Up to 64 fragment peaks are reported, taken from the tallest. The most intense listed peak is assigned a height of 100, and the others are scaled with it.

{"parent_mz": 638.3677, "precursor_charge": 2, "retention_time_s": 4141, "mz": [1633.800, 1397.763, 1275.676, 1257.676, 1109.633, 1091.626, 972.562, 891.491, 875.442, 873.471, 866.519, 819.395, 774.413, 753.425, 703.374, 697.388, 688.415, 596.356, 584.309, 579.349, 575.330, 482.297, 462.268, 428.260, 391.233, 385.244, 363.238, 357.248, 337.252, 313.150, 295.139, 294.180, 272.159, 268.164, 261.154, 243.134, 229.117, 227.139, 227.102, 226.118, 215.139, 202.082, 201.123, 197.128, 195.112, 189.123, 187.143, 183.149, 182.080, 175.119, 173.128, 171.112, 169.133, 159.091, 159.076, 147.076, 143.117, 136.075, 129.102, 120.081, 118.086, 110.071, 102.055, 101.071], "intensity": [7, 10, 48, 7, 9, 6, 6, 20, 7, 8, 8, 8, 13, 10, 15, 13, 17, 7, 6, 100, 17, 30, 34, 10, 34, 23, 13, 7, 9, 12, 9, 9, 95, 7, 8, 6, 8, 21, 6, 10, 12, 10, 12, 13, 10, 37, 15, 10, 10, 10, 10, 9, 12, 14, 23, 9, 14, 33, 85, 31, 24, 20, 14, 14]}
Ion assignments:
118.086 y1
189.123 y2
579.349 y6
159.076 b2
272.159 b3
385.244 b4
482.297 b5
697.388 b7
891.491 b9
171.112 y2-H2O
357.248 a4
268.164 int. PVA
294.180 int. PPV
295.139 int. PSQ-H2O
313.150 int. PSQ
391.233 int. PPPV
462.268 int. PPPVA
101.071 Imm-Q
Assignment: SALLPSQPPPVAV
Conf.: 99%
Protein match: Palladin (Palld, Q9ET54)
Taxon: Mus musculus
Stretches of unproven order: S1-A2, S6-Q7, P10-V11

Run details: In terms of species, the sample is from Mus musculus. Undigested sample; no protease applied. MS instrument: Q Exactive.